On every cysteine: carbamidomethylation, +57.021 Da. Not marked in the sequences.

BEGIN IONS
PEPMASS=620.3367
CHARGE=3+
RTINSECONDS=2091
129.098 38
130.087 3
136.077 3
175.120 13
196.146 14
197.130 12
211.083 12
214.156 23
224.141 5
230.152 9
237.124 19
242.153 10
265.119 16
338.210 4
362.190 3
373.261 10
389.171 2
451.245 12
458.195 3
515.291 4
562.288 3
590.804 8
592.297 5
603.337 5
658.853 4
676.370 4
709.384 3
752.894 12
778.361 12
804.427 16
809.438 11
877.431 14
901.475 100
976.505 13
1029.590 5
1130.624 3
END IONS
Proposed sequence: QILSTDATKPGATSDVVR
ID confidence: confident, 99%
Competing matches: none found
Molecular formula: C78H135N23O29 | Calculated mass: 1857.9796 Da | Intensity explained: 58% | Order not shown by the fragments: Q1-I2, D6-A7, G11-A12, T13-D15
What each peak is: 175.12 [y(1)], 214.16 [a(2)], 224.14 [b(2)-H2O], 230.15 [internal TK], 242.15 [b(2)], 338.21 [b(3)-NH3], 373.26 [y(3)], 389.17 [internal TDAT], 451.25 [y(9)^2+], 515.29 [y(10)^2+], 658.85 [y(13)^2+], 676.37 [y(6)], 709.38 [y(14)^2+], 752.89 [y(15)^2+], 804.43 [y(8)], 809.44 [y(16)^2+], 901.48 [y(9)], 1029.59 [y(10)], 1130.62 [y(11)]

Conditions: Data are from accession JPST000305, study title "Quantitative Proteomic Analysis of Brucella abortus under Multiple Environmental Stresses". Sample species: Brucella abortus. Sample conditions: strain: 104-M; material: cells. Digest: trypsin. Instrument for these spectra: Q Exactive.